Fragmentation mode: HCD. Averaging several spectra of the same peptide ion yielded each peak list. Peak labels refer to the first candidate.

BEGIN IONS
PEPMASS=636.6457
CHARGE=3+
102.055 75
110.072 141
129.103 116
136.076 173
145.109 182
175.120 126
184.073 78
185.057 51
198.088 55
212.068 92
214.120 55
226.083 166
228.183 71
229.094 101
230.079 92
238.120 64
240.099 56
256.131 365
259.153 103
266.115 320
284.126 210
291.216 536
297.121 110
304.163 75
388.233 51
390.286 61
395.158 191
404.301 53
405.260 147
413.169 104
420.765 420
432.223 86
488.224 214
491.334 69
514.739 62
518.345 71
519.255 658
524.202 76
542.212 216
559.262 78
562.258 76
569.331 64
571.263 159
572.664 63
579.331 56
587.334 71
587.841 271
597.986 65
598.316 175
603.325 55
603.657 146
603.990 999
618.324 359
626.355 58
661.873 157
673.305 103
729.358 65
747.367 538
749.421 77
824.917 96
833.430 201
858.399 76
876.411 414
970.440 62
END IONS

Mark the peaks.
291.216 is y1, 420.765 is y4++, 618.324 is y7++, 259.153 is b1, 488.224 is b3, 559.262 is b4, 673.305 is b5, 569.331 is y7-H3PO4++, 626.355 is y8-H3PO4++, 661.873 is y9-H3PO4++, 970.440 is b8-H3PO4, 603.990 is precursor-H3PO4+++, 136.076 is imm(Y), 145.109 is cleaved tag

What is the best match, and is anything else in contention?
[iTRAQ4plex]-NNDANIS[Phospho]DYNK[iTRAQ4plex]K[iTRAQ4plex] 90% / [iTRAQ4plex]-NNDANIS[Phospho]DYK[iTRAQ4plex]NK[iTRAQ4plex] 5%
These differ by one swap of neighbours.